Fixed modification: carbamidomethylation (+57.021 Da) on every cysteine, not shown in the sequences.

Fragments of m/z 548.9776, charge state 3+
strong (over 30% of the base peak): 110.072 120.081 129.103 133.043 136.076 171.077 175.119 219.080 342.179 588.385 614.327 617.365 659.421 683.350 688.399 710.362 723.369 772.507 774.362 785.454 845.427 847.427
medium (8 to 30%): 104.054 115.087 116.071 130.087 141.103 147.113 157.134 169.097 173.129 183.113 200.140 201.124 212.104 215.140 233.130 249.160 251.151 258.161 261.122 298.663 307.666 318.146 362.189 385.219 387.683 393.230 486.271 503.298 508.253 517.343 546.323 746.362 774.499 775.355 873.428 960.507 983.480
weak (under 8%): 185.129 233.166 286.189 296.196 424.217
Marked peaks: {"175.119": "y1 +R", "517.343": "y4 +TLK", "588.385": "y5 +A", "659.421": "y6 +A", "772.507": "y7 +I", "385.219": "b3 +RID", "486.271": "b4 +T", "614.327": "b5 +Q", "307.666": "b5²⁺", "774.362": "b6 +C", "387.683": "b6²⁺", "873.428": "b7 +V", "286.189": "y2-NH3", "200.140": "y3-NH3²⁺", "298.663": "b5-H2O²⁺", "746.362": "a6", "845.427": "a7", "133.043": "immonium C(cam)"}
Peptide call: RIDTQCVIAATLKR
Probability: 99%
Other possibilities: none close
Formula: C69H125N23O21S; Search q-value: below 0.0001; Measured neutral mass: 1643.911 Da

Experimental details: Sample: Neurospora crassa. Experimental condition: strain: FGSC 2489; genotype: wild type; medium: Vogel's salts, pre-grown on 2% sucrose; treatment: cellobiose; dose: 0.5%; time: 2 minute. Proteins were proteolysed with trypsin. The instrument used was Q Exactive.